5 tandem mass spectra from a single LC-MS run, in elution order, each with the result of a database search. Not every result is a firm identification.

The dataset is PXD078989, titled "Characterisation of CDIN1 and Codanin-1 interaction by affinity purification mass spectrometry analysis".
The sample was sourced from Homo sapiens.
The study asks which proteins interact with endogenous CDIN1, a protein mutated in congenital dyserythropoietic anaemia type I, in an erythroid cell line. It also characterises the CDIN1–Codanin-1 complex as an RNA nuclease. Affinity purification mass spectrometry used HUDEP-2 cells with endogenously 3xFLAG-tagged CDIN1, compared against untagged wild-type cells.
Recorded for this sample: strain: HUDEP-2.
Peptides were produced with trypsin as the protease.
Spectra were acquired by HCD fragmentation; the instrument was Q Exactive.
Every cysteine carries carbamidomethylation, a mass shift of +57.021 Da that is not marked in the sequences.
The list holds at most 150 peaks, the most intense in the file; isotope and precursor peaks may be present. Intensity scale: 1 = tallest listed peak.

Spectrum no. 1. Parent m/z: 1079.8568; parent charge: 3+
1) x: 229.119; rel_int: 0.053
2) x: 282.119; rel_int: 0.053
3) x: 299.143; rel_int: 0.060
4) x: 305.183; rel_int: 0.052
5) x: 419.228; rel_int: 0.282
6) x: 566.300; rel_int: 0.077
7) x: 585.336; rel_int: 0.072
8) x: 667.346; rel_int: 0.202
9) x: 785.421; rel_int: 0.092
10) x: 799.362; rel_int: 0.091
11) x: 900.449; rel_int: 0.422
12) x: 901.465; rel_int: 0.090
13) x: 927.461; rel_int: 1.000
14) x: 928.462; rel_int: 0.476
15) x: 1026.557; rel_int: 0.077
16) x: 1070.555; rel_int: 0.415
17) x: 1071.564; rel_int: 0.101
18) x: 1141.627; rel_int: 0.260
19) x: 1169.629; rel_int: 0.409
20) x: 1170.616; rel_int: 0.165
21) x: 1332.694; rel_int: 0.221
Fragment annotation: VE internal (229.119); y3+ (305.183); y5+ (419.228); y6+ (566.300); b5+ (585.336); y7+ (667.346); b7+ (785.421); b8+ (900.449); y9+ (927.461); y9+ 13C (928.462)
Potential peptides:
  ISRVEAEDVGVYYCAN[Deamidated]LQELPYTFGGGTK [0.45]
  ISRVEAEDVGVYYCANLQELPYTFGGGTK as its M+1 isotope [0.35]
  ISRVEAEDVGVYYCANLQ[Deamidated]ELPYTFGGGTK [0.10]

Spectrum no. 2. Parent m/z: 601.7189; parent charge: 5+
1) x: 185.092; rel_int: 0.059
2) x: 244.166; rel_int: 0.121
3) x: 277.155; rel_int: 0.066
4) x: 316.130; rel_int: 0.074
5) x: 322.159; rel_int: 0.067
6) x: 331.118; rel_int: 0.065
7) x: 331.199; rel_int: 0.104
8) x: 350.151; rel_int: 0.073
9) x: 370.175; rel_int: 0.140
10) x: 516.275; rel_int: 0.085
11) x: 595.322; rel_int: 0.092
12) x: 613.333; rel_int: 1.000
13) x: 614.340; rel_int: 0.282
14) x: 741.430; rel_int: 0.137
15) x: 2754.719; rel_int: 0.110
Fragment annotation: b8-H2O+ (595.322); b8+ (613.333); b8+ 13C (614.340)
Potential peptides:
  SAAGAAALALTVDLPPASSEARNSAFGFQGR as its M+1 isotope [0.55]
  TMTLHTKASGMALLHQIQGNELEPLNR as its M+1 isotope [0.10]
  SAAGAAALALTVDLPPASSEARN[Deamidated]SAFGFQGR [0.05]
  another sequence or form [0.30]

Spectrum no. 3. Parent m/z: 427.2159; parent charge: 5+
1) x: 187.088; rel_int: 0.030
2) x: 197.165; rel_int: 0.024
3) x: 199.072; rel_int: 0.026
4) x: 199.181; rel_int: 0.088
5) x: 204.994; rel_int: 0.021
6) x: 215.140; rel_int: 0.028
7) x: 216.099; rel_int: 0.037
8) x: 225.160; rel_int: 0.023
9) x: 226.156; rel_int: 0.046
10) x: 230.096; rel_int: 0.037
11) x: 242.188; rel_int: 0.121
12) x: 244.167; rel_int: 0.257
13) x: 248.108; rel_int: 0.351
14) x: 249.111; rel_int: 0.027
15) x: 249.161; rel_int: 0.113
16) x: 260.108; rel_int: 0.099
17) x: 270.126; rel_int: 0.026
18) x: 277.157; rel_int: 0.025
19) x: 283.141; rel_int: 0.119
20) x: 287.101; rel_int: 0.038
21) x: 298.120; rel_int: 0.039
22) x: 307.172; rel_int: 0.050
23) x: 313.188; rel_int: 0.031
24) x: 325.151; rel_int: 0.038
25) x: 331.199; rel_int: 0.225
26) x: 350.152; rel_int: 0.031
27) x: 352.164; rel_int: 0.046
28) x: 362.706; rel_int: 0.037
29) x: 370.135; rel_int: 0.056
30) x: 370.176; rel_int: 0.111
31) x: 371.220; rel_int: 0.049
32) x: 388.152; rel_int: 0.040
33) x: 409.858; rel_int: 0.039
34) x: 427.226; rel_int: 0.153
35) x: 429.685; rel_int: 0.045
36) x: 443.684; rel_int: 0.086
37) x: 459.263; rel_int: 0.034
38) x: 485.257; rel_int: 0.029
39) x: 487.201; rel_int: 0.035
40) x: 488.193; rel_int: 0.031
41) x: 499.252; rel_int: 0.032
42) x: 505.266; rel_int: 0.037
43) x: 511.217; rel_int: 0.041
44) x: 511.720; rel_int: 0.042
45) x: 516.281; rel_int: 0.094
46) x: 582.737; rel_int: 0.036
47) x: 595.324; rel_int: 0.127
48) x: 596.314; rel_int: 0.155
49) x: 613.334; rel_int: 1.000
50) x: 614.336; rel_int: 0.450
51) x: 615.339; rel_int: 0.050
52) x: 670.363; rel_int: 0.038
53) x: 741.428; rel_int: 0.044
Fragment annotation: no assignments
Potential peptides: no confident match

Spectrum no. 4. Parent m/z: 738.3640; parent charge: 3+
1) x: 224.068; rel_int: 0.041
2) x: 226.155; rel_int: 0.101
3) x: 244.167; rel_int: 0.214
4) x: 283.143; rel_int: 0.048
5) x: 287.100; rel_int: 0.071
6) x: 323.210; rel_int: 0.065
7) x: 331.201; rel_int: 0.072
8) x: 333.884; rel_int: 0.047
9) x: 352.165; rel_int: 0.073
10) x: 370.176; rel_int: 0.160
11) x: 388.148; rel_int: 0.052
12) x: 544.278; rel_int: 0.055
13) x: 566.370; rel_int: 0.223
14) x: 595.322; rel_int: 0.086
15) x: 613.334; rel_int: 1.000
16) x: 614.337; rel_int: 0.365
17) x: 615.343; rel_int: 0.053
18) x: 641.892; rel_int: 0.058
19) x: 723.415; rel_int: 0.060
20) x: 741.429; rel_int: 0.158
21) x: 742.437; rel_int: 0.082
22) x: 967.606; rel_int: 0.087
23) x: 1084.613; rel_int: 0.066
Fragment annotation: y5-H2O+ (595.322); y5+ (613.334); y5+ 13C (614.337); y5+ 13C2 (615.343); y6-H2O+ (723.415); y6+ (741.429); y6+ 13C (742.437)
Potential peptides:
  PYECIECGKTFSKTSHLR [0.30]
  another sequence or form [0.70]

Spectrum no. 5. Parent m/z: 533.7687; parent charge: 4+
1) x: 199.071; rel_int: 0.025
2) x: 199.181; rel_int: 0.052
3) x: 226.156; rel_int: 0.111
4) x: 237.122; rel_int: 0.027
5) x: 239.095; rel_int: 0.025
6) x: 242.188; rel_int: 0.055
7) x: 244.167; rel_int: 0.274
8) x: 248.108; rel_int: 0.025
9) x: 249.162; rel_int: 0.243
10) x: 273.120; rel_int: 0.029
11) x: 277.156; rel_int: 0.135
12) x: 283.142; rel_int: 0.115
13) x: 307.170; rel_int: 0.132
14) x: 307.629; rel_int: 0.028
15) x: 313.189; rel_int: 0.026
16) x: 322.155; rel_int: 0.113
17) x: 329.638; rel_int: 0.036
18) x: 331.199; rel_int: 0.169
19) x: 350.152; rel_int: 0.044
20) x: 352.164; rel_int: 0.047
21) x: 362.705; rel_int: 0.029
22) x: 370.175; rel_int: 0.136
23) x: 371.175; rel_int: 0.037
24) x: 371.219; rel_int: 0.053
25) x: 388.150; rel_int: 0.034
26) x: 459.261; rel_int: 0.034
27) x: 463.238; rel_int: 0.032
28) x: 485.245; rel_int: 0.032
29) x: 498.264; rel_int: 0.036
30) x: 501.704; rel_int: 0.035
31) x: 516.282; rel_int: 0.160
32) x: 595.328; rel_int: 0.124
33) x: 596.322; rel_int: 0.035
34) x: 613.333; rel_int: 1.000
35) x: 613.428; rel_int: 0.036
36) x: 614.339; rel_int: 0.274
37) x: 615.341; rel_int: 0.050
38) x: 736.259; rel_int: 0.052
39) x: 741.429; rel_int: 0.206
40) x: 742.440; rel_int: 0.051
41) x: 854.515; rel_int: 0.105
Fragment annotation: no assignments
Potential peptides: no peptide assigned